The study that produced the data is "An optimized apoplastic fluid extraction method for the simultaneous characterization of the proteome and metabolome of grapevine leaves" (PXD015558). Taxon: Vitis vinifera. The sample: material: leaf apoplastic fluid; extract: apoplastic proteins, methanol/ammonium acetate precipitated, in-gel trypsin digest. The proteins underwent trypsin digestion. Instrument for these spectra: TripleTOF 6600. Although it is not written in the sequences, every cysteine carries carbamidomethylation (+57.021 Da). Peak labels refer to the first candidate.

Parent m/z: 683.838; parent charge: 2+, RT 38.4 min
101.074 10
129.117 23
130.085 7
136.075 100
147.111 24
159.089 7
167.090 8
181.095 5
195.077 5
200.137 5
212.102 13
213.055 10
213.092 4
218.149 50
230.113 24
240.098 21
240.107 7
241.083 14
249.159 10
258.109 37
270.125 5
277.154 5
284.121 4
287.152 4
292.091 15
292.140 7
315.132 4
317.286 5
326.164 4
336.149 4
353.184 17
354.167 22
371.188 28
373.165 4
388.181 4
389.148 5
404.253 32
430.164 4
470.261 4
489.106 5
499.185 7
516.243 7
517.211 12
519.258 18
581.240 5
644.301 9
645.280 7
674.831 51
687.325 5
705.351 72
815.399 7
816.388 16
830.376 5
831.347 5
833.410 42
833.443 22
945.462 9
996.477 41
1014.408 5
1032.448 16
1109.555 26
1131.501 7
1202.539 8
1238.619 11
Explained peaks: 136.075 -> immonium Y, 705.351 -> y6, 674.831 -> precursor-18^2+, 218.149 -> y2, 833.410 -> y7, 996.477 -> y8, 258.109 -> b2, 404.253 -> y4, 371.188 -> b3, 1109.555 -> y9, 230.113 -> a2, 147.111 -> y1, 354.167 -> b3-17, 240.098 -> b2-18, 519.258 -> y5, 353.184 -> y6^2+, 816.388 -> y7-17, 1032.448 -> b8-18, 241.083 -> b2-17, 517.211 -> b4-17, 1238.619 -> y10, 101.074 -> a1, 249.159 -> int LY-28, 644.301 -> b5-18, 1202.539 -> b10-18, 815.399 -> y7-18, 130.085 -> y1-17, 159.089 -> immonium W, 516.243 -> b4-18, 645.280 -> b5-17, 1131.501 -> b9-18, 200.137 -> y2-18, 277.154 -> int LY, 389.148 -> int WDS, 687.325 -> y6-18, 830.376 -> b6-18, 831.347 -> b6-17, 373.165 -> int DSVA, 430.164 -> int QWD
Possible peptides: {"QELYQWDSVAK": "very high"}
Modified residues: none
Calculated mass: 1365.6565 Da
Stretches of unproven order: S8-V9